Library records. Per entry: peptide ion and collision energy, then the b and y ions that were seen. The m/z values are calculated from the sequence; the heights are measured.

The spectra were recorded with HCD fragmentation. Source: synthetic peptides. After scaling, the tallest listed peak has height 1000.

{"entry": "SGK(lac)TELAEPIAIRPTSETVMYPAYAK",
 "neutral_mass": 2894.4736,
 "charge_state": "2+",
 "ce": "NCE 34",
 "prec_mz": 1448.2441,
 "peaks": {"549.303": [1000, "y5"], "381.213": [333, "y3"], "345.177": [279, "b3"], "712.366": [278, "y6"], "218.150": [211, "y2"], "843.407": [149, "y7"], "575.267": [149, "b5"], "446.225": [132, "b4"], "147.113": [121, "y1"], "759.388": [85, "b7"], "688.351": [85, "b6"], "452.250": [81, "y4"], "1004.532": [70, "y18^2+"]}}

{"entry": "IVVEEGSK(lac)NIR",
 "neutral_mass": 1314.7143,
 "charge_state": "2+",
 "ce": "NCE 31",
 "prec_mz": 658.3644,
 "peaks": {"213.160": [1000, "b2"], "1103.569": [1000, "y9"], "1004.501": [630, "y8"], "746.416": [544, "y6"], "875.458": [515, "y7"], "175.119": [249, "y1"], "312.228": [141, "b3"], "689.394": [100, "y5"], "402.246": [87, "y3"], "441.271": [69, "b4"], "602.362": [69, "y4"], "1202.638": [59, "y10"], "552.288": [57, "y9^2+"], "438.233": [47, "y7^2+"], "288.203": [28, "y2"], "345.201": [26, "y5^2+"], "502.754": [11, "y8^2+"], "373.711": [8, "y6^2+"], "514.767": [7, "b9^2+"], "1028.526": [4, "b9"], "1141.610": [2, "b10"]}}

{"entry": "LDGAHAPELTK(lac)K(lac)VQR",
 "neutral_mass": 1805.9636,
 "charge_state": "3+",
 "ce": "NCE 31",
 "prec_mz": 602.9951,
 "peaks": {"402.246": [1000, "y3"], "904.452": [967, "b9"], "175.119": [831, "y1"], "802.478": [811, "y5"], "791.368": [676, "b8"], "565.273": [554, "b6"], "903.526": [474, "y6"], "303.178": [468, "y2"], "452.267": [255, "y6^2+"], "494.236": [227, "b5"], "229.118": [226, "b2"], "1242.705": [198, "y9"], "503.254": [154, "b10^2+"], "401.743": [130, "y5^2+"], "789.934": [116, "y13^2+"], "1005.500": [109, "b10"], "1205.616": [104, "b11"], "725.904": [86, "y11^2+"], "1016.610": [77, "y7"], "301.685": [77, "y4^2+"], "396.188": [53, "b8^2+"], "1145.652": [33, "y8"], "662.326": [29, "b7"], "452.730": [26, "b9^2+"], "621.856": [19, "y9^2+"], "761.423": [16, "y12^2+"], "1405.732": [15, "b12"], "703.370": [15, "b12^2+"], "247.622": [7, "b5^2+"], "816.933": [3, "b14^2+"]}}

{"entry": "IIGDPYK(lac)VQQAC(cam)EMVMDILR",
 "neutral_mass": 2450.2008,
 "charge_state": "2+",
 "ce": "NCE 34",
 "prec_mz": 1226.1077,
 "peaks": {"401.287": [1000, "y3"], "877.463": [499, "y7"], "175.119": [488, "y1"], "647.354": [480, "y5"], "516.314": [344, "y4"], "399.224": [310, "b4"], "227.175": [294, "b2"], "1006.506": [277, "y8"], "859.456": [260, "b7"], "746.423": [251, "y6"], "288.203": [240, "y2"], "958.524": [147, "b8"], "659.340": [139, "b6"], "496.277": [67, "b5"], "284.197": [56, "b3"], "1214.642": [32, "b10"]}}

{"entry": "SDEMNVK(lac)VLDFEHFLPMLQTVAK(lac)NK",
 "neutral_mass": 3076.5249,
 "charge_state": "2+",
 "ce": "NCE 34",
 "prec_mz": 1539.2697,
 "peaks": {"532.309": [1000, "y4"], "332.109": [836, "b3"], "461.272": [697, "y3"], "1201.643": [697, "y19^2+"], "1201.661": [697, "y10"], "676.261": [652, "b6"], "261.156": [632, "y2"], "577.192": [474, "b5"], "876.377": [312, "b7"], "732.425": [287, "y6"], "463.149": [278, "b4"], "203.066": [185, "b2"], "631.377": [163, "y5"], "975.445": [146, "b8"], "1616.726": [132, "b13"], "1314.745": [128, "y11"], "1876.879": [120, "b15"], "1088.529": [111, "b9"], "147.113": [84, "y1"]}}

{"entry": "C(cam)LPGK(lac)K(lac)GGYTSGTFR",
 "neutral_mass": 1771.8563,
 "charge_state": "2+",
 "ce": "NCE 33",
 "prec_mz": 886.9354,
 "peaks": {"750.378": [1000, "y13^2+"], "945.442": [834, "y9"], "1499.749": [674, "y13"], "1145.559": [578, "y10"], "1402.696": [238, "y12"], "888.421": [179, "y8"], "668.336": [115, "y6"], "175.119": [113, "y1"], "567.289": [90, "y5"], "673.341": [73, "y11^2+"], "831.400": [72, "y7"], "1345.675": [70, "y11"], "480.257": [60, "y4"], "322.187": [40, "y2"], "806.920": [35, "y14^2+"], "573.283": [27, "y10^2+"]}}

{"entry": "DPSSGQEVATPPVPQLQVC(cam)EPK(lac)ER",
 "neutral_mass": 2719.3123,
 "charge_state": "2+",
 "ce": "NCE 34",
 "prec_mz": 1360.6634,
 "peaks": {"601.330": [1000, "y4"], "701.274": [707, "b7"], "800.342": [667, "b8"], "871.379": [641, "b9"], "972.427": [519, "b10"], "572.231": [430, "b6"], "175.119": [327, "y1"], "1731.855": [172, "b17"], "730.373": [126, "y5"], "300.119": [109, "b3"], "444.173": [102, "b5"], "304.162": [88, "y2"], "387.151": [87, "b4"]}}

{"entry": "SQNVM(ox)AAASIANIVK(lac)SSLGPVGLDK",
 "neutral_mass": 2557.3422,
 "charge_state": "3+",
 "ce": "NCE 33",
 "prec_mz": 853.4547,
 "peaks": {"685.388": [1000, "y7"], "972.536": [875, "y10"], "1172.652": [550, "y11"], "432.245": [513, "y4"], "628.366": [503, "y6"], "1271.721": [479, "y12"], "885.504": [370, "y9"], "216.098": [311, "b2"], "798.472": [297, "y8"], "789.356": [227, "b8"], "262.140": [210, "y2"], "718.319": [183, "b7"], "330.141": [178, "b3"], "876.388": [155, "b9"], "429.209": [150, "b4"], "647.282": [128, "b6"], "1287.636": [118, "b13"], "147.113": [110, "y1"], "576.245": [94, "b5"], "1060.509": [93, "b11"], "1174.552": [84, "b12"], "989.472": [66, "b10"], "375.224": [58, "y3"], "1498.848": [54, "y14"], "1384.805": [49, "y13"], "531.314": [43, "y5"], "586.830": [32, "y11^2+"], "636.364": [31, "y12^2+"], "1569.885": [26, "y15"], "343.198": [23, "y7^2+"], "1386.705": [22, "b14"]}}

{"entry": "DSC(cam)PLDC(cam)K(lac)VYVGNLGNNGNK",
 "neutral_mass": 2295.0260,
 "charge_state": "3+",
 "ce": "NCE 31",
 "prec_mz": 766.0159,
 "peaks": {"887.433": [1000, "y9"], "603.284": [873, "y6"], "1149.565": [516, "y11"], "986.501": [347, "y10"], "432.220": [341, "y4"], "147.113": [241, "y1"], "716.369": [189, "y7"], "830.411": [183, "y8"], "546.263": [118, "y5"], "318.177": [114, "y3"], "261.156": [81, "y2"], "203.066": [73, "b2"], "444.220": [52, "y9^2+"], "1248.633": [38, "y12"], "575.286": [24, "y11^2+"], "358.688": [22, "y7^2+"], "688.261": [14, "b6"], "1409.608": [11, "b11"], "624.820": [9, "y12^2+"], "131.081": [8, "y2^2+"]}}

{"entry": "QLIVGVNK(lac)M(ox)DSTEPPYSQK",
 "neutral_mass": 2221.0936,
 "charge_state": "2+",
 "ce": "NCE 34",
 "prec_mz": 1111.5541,
 "peaks": {"719.372": [1000, "y6"], "242.150": [294, "b2"], "355.234": [271, "b3"], "622.320": [95, "y5"], "362.203": [93, "y3"], "147.113": [79, "y1"]}}

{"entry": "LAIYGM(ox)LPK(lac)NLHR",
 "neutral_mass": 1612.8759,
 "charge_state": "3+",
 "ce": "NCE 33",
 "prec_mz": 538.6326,
 "peaks": {"836.474": [1000, "y6"], "185.128": [254, "b2"], "418.741": [242, "y6^2+"], "175.119": [216, "y1"], "949.558": [180, "y7"], "658.843": [118, "y10^2+"], "312.178": [94, "y2"], "539.305": [92, "y4"], "577.311": [92, "y9^2+"], "1153.615": [78, "y9"], "475.283": [62, "y7^2+"], "739.421": [53, "y5"], "425.262": [47, "y3"], "298.213": [43, "b3"], "548.800": [30, "y8^2+"], "715.385": [17, "y11^2+"], "1316.678": [17, "y10"], "595.318": [14, "b10^2+"], "538.296": [11, "b9^2+"]}}

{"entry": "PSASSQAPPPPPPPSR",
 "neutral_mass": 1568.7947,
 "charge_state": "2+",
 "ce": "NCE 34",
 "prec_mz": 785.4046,
 "peaks": {"941.520": [1000, "y9"], "175.119": [893, "y1"], "844.468": [256, "y8"], "747.415": [191, "y7"], "471.264": [168, "y9^2+"], "1012.557": [125, "y10"], "256.129": [120, "b3"], "553.309": [119, "y5"], "343.161": [97, "b4"], "185.092": [92, "b2"], "456.257": [88, "y4"]}}

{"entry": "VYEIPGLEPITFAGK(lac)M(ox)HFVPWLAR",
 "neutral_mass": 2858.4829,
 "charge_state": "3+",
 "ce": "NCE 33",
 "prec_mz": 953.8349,
 "peaks": {"263.139": [1000, "b2"], "392.182": [914, "b3"], "642.372": [754, "y5"], "980.019": [354, "y16^2+"], "1178.120": [276, "y20^2+"], "1025.568": [203, "y8"], "741.441": [185, "y6"], "888.509": [139, "y7"], "1429.741": [138, "y11"], "1129.593": [126, "y19^2+"], "1500.778": [113, "y12"], "175.119": [112, "y1"], "874.951": [109, "y14^2+"], "1430.757": [103, "b13"], "1748.894": [72, "y14"], "246.156": [70, "y2"], "1172.603": [64, "y9"], "1959.031": [62, "y16"], "1647.846": [60, "y13"], "1044.540": [59, "y17^2+"], "359.240": [57, "y3"], "824.427": [48, "y13^2+"], "715.374": [39, "y11^2+"], "750.893": [36, "y12^2+"], "505.266": [35, "b4"], "931.493": [21, "y15^2+"], "659.340": [20, "b6"], "513.288": [20, "y8^2+"], "545.319": [20, "y4"], "1372.719": [16, "y10"], "1101.082": [15, "y18^2+"], "586.805": [12, "y9^2+"], "686.863": [11, "y10^2+"], "901.467": [10, "b8"], "1861.978": [9, "y15"]}}